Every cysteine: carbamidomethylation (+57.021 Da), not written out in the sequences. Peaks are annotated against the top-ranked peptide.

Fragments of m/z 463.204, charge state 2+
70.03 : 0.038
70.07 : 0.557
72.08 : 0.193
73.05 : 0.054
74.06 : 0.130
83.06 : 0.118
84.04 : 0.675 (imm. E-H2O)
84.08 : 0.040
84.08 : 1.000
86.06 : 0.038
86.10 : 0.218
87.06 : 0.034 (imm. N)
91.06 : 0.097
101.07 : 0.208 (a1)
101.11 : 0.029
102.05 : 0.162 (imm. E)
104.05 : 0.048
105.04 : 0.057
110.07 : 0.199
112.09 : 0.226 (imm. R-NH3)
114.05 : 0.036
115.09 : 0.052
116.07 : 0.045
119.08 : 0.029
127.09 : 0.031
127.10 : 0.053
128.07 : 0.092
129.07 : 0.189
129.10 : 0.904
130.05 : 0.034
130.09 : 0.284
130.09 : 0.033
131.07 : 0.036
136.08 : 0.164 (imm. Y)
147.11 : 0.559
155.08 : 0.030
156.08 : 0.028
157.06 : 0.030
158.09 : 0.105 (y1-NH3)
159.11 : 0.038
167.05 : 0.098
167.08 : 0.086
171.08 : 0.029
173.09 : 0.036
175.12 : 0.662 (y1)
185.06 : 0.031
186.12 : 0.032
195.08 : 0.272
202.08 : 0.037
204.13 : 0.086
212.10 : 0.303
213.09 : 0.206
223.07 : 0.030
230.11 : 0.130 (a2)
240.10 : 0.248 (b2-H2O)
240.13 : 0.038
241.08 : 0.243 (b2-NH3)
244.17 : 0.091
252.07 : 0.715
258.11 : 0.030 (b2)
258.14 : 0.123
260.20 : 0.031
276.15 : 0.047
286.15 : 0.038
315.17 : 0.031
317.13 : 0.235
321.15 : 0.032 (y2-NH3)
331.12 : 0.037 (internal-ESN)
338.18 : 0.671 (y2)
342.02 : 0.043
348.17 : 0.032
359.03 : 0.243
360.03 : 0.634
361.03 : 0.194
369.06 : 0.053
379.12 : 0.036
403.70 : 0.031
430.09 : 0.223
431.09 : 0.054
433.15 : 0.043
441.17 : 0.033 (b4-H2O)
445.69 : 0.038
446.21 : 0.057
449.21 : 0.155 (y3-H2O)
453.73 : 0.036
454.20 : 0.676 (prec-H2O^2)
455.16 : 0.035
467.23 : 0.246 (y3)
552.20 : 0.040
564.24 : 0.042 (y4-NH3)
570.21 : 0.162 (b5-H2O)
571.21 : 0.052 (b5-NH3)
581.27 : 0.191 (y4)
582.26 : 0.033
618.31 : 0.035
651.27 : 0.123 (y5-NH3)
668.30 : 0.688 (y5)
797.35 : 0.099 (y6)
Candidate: QESNEYR 0.99
Mods: none
Formula: C37H56N12O16
Monoisotopic mass: 924.3937 Da
Explained intensity: 38%
Bonds covered: 6 of 6
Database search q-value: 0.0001

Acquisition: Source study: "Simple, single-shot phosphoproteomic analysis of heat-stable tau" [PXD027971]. Species in the dataset: Macaca mulatta and Rattus norvegicus. The sample: material: dorsolateral prefrontal cortex; time: 15.5 years of age; age group: young; extract: heat-stable fraction, total lysate (unenriched). The enzyme used for digestion was trypsin. For these measurements the instrument was Q Exactive.